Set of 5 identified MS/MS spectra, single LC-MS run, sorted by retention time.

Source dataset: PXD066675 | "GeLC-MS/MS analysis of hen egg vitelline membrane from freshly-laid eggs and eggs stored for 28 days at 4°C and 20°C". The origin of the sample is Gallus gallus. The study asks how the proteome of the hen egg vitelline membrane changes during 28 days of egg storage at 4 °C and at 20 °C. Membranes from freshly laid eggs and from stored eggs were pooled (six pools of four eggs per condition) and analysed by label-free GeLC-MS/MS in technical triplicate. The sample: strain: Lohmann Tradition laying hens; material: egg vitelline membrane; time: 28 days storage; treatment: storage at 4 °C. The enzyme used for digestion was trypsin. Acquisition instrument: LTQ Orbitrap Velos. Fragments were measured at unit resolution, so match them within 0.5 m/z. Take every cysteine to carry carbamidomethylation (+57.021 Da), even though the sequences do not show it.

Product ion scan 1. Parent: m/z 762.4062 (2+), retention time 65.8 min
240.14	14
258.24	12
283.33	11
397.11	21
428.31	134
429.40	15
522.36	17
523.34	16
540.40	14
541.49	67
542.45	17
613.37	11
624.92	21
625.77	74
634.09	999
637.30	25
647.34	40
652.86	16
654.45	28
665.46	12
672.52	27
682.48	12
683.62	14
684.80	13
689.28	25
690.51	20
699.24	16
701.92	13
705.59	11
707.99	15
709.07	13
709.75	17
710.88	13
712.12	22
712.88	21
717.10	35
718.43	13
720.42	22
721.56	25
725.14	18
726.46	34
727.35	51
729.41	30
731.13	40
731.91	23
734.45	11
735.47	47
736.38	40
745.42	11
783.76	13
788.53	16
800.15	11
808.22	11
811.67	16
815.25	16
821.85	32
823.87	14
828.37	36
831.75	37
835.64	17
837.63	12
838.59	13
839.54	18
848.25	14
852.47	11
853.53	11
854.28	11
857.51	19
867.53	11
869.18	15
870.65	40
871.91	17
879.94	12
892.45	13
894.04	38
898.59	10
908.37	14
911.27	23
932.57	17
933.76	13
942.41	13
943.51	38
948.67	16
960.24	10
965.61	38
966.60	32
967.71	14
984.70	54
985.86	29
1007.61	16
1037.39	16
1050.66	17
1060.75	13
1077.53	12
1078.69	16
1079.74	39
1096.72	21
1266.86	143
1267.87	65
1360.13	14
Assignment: QEPGQNSEILPALK [confident]
Explained peaks: y4 428.31, y4 isotope 429.40, y5 541.49, y5 isotope 542.45, y12^2+ 634.09, b6-NH3 637.30, y8 870.65, b9-H2O 965.61, y9 984.70, y9 isotope 985.86, b10-NH3 1079.74, b10 1096.72, y12 1266.86, y12 isotope 1267.87

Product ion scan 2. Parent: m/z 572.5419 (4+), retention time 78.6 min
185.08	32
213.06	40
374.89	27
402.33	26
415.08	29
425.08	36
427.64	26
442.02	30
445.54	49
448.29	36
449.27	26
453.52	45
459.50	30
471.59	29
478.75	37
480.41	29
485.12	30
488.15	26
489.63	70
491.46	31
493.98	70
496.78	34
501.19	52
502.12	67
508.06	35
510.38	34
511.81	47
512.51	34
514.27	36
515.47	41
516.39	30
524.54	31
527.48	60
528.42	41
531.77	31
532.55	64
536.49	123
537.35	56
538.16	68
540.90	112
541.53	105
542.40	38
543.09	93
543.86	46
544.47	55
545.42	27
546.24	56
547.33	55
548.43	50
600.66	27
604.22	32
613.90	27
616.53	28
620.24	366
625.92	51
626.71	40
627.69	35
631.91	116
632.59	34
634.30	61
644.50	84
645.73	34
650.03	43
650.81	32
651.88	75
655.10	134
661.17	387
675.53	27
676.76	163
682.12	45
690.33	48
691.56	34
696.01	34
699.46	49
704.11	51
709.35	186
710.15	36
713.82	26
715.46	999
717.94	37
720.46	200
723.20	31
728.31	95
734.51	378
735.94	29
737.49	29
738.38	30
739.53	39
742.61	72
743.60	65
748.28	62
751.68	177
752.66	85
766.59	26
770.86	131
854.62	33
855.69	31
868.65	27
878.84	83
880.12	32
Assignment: SGYSHSETSLSAIIYLSTKDK [confident]
Explained peaks: y9^2+ 540.90, y11^2+ 620.24, y17^3+ 631.91, b13^2+ 661.17, y12^2+ 676.76, y19^3+ 715.46, y20^3+ 734.51, b7 748.28, y14^2+ 770.86, y16^2+ 878.84

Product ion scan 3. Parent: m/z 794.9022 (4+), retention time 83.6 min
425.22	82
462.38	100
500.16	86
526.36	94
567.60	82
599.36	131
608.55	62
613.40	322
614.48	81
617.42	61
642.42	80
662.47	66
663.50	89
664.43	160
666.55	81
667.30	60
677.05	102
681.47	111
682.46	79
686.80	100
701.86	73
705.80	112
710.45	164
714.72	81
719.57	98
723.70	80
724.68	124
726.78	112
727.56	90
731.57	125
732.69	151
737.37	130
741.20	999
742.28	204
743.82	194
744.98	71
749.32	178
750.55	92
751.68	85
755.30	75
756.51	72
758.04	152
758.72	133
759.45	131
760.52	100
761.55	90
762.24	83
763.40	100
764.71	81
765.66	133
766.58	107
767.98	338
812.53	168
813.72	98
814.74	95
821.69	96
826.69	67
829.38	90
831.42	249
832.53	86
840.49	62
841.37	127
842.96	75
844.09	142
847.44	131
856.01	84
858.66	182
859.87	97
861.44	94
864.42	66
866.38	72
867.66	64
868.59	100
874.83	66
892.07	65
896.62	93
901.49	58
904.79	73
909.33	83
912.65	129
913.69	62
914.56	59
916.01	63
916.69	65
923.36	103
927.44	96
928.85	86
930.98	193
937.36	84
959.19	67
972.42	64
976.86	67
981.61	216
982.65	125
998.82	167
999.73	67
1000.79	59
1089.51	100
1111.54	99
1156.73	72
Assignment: VVRFDKLPGFGDSIEAQCGTSVDVHSSLR [confident]
Explained peaks: y4 462.38, y5 599.36, b5 617.42, b12^2+ 666.55, y22-H2O^3+ 767.98, b7 858.66, y8 912.65, y8 isotope 913.69, y21^2+ 1111.54

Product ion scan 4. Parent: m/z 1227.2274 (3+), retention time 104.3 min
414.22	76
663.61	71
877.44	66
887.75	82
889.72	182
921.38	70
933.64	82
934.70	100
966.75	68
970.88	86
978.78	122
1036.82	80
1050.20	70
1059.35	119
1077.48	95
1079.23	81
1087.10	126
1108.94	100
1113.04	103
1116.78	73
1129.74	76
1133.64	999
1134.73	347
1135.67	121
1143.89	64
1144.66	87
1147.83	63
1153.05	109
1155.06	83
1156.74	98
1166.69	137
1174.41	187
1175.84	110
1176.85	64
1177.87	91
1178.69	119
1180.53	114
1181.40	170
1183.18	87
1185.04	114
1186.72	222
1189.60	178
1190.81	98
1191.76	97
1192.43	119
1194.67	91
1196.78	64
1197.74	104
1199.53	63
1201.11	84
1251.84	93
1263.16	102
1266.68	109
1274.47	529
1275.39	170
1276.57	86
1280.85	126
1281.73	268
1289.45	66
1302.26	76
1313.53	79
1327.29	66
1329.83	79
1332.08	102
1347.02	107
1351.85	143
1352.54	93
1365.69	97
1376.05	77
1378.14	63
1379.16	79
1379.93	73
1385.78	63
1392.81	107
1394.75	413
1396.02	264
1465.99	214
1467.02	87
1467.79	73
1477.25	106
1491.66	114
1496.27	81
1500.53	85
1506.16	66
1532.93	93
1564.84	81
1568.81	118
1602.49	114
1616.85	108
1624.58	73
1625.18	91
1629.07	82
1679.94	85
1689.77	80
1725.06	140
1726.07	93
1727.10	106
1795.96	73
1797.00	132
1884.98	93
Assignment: YVEKEGQCCSQCQQVACVANFPFGSVTIEVGK [fairly confident]
Explained peaks: y9 889.72, b16^2+ 978.78, y10 1036.82, y11-NH3 1116.78, y11 1133.64, y11 isotope 1134.73, b19^2+ 1143.89, b21^2+ 1274.47, y12 1280.85, y13 1394.75, y14 1465.99, y14 isotope 1467.02, y15 1564.84, b28^2+ 1625.18, y16 1725.06, y16 isotope 1726.07, y17 1795.96, b15 1884.98

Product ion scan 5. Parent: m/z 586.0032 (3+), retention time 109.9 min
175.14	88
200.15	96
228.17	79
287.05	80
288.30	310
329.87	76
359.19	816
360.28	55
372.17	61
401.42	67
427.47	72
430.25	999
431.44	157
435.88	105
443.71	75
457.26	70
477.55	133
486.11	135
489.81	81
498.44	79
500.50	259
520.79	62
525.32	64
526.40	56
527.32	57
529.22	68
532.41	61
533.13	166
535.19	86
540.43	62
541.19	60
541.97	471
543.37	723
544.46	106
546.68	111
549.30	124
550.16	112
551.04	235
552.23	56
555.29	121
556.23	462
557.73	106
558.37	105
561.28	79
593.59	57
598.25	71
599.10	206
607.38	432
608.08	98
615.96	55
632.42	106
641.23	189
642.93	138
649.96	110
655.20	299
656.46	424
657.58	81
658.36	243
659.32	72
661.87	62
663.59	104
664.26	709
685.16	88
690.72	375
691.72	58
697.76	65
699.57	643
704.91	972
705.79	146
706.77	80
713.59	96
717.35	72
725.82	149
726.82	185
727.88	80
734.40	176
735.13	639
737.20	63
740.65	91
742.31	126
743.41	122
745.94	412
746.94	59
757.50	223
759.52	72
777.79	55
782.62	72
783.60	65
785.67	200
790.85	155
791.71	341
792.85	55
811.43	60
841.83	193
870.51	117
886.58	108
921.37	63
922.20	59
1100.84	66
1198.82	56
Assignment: KQENSAVITELLAALR [confident]
Explained peaks: y1 175.14, y2 288.30, b6^2+ 329.87, y3 359.19, y3 isotope 360.28, y4 430.25, y4 isotope 431.44, b8^2+ 435.88, y9^2+ 500.50, b10-H2O^2+ 541.97, y5 543.37, y5 isotope 544.46, b10^2+ 551.04, b11^2+ 607.38, y6 656.46, y6 isotope 657.58, b6 658.36, b6 isotope 659.32, b12^2+ 664.26, b13^2+ 699.57, b14^2+ 735.13, b7 757.50, y7 785.67, b15^2+ 791.71, b8 870.51, y8 886.58